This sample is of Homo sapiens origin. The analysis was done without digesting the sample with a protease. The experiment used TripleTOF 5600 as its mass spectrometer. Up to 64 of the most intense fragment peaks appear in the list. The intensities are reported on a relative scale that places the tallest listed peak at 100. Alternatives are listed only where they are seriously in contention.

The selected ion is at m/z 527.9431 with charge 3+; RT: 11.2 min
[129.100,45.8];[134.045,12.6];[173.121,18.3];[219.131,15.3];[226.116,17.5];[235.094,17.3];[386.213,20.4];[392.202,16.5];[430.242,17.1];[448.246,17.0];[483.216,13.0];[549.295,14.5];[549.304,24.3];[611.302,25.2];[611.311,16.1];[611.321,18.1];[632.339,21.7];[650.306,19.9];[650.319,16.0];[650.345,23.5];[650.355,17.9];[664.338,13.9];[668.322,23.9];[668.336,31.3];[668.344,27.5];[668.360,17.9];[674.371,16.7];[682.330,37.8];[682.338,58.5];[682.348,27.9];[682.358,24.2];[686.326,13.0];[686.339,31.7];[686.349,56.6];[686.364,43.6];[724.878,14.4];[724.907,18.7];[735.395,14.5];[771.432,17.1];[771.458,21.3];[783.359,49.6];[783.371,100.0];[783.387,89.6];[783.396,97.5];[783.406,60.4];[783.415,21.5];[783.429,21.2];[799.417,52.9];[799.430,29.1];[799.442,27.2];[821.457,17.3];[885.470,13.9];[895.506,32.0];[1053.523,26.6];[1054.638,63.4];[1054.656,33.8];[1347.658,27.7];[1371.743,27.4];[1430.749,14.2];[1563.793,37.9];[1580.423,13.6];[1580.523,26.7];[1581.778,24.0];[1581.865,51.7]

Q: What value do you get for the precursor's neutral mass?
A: Evaluating 3 × (m/z − 1.00728) gives 1580.807 Da.

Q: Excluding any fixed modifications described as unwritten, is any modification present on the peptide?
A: No modifications to list.

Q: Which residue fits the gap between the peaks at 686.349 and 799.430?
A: gap=113.081; residue=leucine or isoleucine (L/I); residue mass=113.084

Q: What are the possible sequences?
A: GPQKSSTITAKFTTD, probability 99%

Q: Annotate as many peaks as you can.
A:
134.05,y1
235.09,y2
392.20,y7^2
483.22,y4
611.30,y5
650.35,y12^2
664.34,y6-H2O
668.34,b7-H2O
674.37,b13^2
682.34,y6
686.35,b7
724.88,b14^2
771.43,a8
783.39,y7
799.43,b8
1430.75,b14-H2O